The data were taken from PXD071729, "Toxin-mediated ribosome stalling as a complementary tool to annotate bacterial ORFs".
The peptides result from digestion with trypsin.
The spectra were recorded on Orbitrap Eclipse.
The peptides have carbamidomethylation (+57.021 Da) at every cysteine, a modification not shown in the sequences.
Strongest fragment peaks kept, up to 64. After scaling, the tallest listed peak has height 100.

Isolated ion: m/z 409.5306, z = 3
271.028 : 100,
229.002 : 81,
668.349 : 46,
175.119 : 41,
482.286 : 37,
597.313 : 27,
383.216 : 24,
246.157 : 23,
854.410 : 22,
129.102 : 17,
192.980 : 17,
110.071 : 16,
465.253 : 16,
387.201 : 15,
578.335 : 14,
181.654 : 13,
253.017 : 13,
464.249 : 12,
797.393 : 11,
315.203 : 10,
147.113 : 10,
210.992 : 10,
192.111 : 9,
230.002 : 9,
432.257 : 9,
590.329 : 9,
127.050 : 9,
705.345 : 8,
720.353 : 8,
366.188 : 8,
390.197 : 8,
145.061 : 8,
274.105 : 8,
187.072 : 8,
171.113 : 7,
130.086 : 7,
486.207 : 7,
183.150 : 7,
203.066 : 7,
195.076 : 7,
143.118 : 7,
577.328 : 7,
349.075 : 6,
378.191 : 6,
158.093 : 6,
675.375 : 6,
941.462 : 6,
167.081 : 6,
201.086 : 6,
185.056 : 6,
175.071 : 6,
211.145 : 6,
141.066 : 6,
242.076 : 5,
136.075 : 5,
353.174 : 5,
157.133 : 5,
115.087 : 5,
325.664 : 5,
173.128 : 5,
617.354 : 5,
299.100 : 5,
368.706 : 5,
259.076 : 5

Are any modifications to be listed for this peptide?
No, there is none to report.

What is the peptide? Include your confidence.
LGDSGEADVHAR [0.99]

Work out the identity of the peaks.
{"110.071": "Imm-H", "143.118": "a2", "158.093": "y1-17", "171.113": "b2", "175.119": "y1", "192.111": "y3(2+)", "246.157": "y2", "274.105": "int SGE", "366.188": "y3-17", "383.216": "y3", "390.197": "y7-18(2+)", "482.286": "y4", "597.313": "y5", "668.349": "y6", "797.393": "y7", "854.410": "y8"}

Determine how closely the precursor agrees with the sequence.
Expected m/z 409.5302; deviation +1.0 ppm.